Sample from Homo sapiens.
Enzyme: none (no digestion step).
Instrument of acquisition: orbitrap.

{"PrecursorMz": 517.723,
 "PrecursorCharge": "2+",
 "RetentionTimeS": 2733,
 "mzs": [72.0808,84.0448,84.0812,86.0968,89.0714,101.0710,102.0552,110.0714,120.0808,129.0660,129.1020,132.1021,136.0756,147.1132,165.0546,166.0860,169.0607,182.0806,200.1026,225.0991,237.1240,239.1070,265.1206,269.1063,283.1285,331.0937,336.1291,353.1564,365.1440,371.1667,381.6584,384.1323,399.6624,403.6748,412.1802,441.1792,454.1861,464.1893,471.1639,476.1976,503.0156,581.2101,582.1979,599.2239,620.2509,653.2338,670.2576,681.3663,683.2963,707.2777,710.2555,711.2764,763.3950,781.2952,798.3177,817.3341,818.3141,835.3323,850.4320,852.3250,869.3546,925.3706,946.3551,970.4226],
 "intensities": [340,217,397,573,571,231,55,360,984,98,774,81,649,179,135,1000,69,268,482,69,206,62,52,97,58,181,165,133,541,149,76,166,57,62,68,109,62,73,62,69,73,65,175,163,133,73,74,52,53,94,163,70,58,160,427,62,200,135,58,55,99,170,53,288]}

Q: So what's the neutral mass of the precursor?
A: M = (m/z − 1.00728) × 2 = 1033.431 Da.

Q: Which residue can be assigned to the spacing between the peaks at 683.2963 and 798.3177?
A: For a gap of 115.0214, the match is aspartate (D), with residue mass 115.0269.

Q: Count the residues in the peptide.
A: It has 9 residues.

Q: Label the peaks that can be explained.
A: 166.0860 = y1 +F, 237.1240 = y2 +A, 620.2509 = y5 +HMD, 707.2777 = y6 +S, 835.3323 = y7 +Q, 200.1026 = b2 +AQ, 683.2963 = b6, 798.3177 = b7 +D, 399.6624 = b7^2, 869.3546 = b8 +A, 817.3341 = y7-18, 818.3141 = y7-17, 781.2952 = b7-17, 852.3250 = b8-17, 353.1564 = int. QSH, 384.1323 = int. HMD, 471.1639 = int. SHMD, 84.0448 = imm Q-17, 101.0710 = imm Q, 110.0714 = imm H, 120.0808 = imm F

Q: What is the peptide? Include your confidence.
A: AQQSHMDAF
How sure: firm, 99%

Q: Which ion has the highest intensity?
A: m/z 166.0860, ion y1, the last residue (F), charge 1+.

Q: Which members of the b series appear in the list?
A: b2, b6, b7 and b8.

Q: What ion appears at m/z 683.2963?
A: m/z 683.2963 is b6: the first 6 residues (AQQSHM), charge 1+.